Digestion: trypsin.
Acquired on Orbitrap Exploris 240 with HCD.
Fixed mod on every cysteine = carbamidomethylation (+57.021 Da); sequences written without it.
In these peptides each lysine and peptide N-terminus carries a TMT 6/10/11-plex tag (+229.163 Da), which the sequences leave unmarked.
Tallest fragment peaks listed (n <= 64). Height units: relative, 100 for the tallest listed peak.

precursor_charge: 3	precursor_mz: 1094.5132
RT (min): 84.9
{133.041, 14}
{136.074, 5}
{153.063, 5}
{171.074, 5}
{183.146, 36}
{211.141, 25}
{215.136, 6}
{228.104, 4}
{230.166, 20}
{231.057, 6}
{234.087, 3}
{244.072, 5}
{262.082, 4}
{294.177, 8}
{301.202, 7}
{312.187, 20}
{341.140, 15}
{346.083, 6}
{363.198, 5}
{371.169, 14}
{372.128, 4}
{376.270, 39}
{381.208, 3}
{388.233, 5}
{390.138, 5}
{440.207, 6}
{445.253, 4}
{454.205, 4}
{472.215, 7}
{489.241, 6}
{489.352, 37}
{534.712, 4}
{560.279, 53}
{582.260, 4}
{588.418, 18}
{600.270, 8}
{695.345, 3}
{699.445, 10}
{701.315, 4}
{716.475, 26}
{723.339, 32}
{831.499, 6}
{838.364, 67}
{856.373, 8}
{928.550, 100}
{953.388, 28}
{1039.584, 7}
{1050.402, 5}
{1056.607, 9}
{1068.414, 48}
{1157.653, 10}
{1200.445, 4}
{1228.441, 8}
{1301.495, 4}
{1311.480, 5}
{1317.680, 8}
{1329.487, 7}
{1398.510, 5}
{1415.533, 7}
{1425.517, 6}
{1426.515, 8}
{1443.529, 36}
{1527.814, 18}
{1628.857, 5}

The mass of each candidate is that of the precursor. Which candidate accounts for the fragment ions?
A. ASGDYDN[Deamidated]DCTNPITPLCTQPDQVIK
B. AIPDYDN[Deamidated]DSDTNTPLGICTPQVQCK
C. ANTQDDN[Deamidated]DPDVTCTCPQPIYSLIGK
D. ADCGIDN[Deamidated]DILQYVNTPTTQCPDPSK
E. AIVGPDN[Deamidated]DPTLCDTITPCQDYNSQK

A = ASGDYDN[Deamidated]DCTNPITPLCTQPDQVIK. Matched fragment ions of the b and y series: 22 for A, 2 for B, 2 for C, 2 for D and 2 for E.

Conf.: 99%
Fragment assignments: y1 (376.270); y2 (489.352); y3 (588.418); y4 (716.475); y5 (831.499); y6 (928.550); y7 (1056.607); y8 (1157.653); y9 (1317.680); y11 (1527.814); y12 (1628.857); b1 (301.202); b2 (388.233); b3 (445.253); b4 (560.279); b5 (723.339); b6 (838.364); b7 (953.388); b8 (1068.414); b9 (1228.441); b10 (1329.487); b11 (1443.529); y4-NH3 (699.445); y7-NH3 (1039.584); b8-H2O (1050.402); b10-H2O (1311.480); b11-H2O (1425.517); b11-NH3 (1426.515); a5 (695.345); a9 (1200.445); a10 (1301.495); a11 (1415.533); PI-CO internal (183.146); PI internal (211.141); IT internal (215.136); DN[Deamidated] internal (231.057); CT-CO internal (234.087); CT-H2O internal (244.072); CT internal (262.082); PIT-H2O internal (294.177); PIT internal (312.187); QPD internal (341.140); DN[Deamidated]D internal (346.083); PLC internal (371.169); CTQ-H2O internal (372.128); CTQ internal (390.138); PDQV internal (440.207); TPLC internal (472.215); PLCTQ internal (600.270); imm(C(cam)) (133.041); imm(Y) (136.074); cleaved tag (230.166)